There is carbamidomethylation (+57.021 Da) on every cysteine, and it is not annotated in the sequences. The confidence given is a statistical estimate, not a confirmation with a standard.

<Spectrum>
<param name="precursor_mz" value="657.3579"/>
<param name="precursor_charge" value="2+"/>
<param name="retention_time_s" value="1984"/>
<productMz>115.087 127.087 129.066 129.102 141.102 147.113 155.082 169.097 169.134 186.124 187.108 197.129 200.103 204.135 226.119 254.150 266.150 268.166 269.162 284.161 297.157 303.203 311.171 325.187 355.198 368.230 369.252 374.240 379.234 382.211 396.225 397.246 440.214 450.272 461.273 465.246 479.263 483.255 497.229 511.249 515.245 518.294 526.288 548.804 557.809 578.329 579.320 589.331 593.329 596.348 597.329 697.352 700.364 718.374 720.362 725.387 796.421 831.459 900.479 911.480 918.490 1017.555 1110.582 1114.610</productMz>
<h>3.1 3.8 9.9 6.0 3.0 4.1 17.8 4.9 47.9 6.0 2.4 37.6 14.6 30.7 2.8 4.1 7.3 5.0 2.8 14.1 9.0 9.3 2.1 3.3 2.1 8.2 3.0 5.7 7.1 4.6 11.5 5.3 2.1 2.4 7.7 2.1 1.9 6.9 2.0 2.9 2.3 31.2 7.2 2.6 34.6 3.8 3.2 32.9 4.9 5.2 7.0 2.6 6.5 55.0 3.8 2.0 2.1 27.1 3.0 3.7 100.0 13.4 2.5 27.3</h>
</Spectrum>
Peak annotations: y1 +K 147.113, y2 +G 204.135, y3 +V 303.203, y4 +A 374.240, y5 +S 461.273, y6 +G 518.294, y7 +A 589.331, y8 +E 718.374, y9 +I 831.459, y10 +S 918.490, y11 +V 1017.555, y12 +P 1114.610, y12(2+) 557.809, y13(2+) +A 593.329, b2 +GA 129.066, b3 +A 200.103, b4 +P 297.157, b5 +V 396.225, b6 +S 483.255, b8 +IE 725.387, b9 +A 796.421, b13 1110.582, y1-H2O 129.102, y2-H2O 186.124, y2-NH3 187.108, y8-H2O 700.364, y10-H2O 900.479, y12-H2O(2+) 548.804, b6-H2O 465.246, b7-H2O 578.329, a4 269.162, a5 368.230, int(AP-CO) 141.102, int(AP) 169.097, int(PV-CO) 169.134, int(PV) 197.129, int(PVS-H2O) 266.150, int(APV) 268.166, int(PVS) 284.161, int(APVS) 355.198, int(PVSI) 397.246, int(PVSIE) 526.288, int(PVSIEA) 597.329
Best hit: GAAPVSIEAGSAVGK - 99%
Calculated monoisotopic mass: 1312.6987 Da
Precursor mass error: +2.0 ppm
Matched intensity: 88%
Source protein: Mucin-20 (MUC20, Q8N307)
Protein positions: 548-562
Measured neutral mass: 1312.701 Da

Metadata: organism=Homo sapiens. Fragmentation | HCD.